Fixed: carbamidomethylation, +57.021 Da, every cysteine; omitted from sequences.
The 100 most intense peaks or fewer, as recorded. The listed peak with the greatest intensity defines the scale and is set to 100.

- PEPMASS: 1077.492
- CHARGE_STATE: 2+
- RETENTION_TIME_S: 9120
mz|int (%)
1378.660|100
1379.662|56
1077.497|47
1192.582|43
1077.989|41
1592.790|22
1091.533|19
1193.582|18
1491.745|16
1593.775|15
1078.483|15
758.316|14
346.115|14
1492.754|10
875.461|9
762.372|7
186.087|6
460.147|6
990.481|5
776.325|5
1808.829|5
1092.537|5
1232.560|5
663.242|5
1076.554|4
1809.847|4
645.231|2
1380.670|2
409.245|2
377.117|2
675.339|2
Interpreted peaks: 409.25: y3; 675.34: y5; 762.37: y6; 875.46: y7; 990.48: y8; 1091.53: y9; 1192.58: y10; 1378.66: y11; 1491.75: y12; 1592.79: y13; 186.09: b2; 346.12: b3; 663.24: b6; 776.33: b7; 645.23: b6-H2O; 758.32: b7-H2O; 1077.50: p^2; 1077.99: p^2+i; 1078.48: p^2+2i; 1092.54: y9+i; 1193.58: y10+i; 1379.66: y11+i; 1380.67: y11+2i; 1492.75: y12+i
Proposed peptide: GQCSETIWTTDLSHEYVK
Certainty: firm
Modifications: only the fixed ones
Theoretical neutral mass: 2152.9735 Da
Matched intensity: 92%
Cleavages seen: 12 of 17
Residues the ladder does not order: G1-Q2, S4-E5, H14-E15, Y16-K18

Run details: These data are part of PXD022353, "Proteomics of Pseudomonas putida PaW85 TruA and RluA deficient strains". The sample originates from Pseudomonas putida KT2440. Cells grown in M9 glucose + casamino acids to mid-log (OD580 ~1.0); whole-cell proteome trypsin digested; label-free LC-MS/MS on Agilent 1200 nanoLC with LTQ Orbitrap XL; MaxQuant/Perseus quantification. Sample conditions: strain: PaW85 (KT2440 isogenic); material: whole cells; genotype: rluA deletion; medium: M9 glucose + casamino acids; time: mid-log phase. Protease: trypsin. Mass spectrometer used: LTQ Orbitrap XL.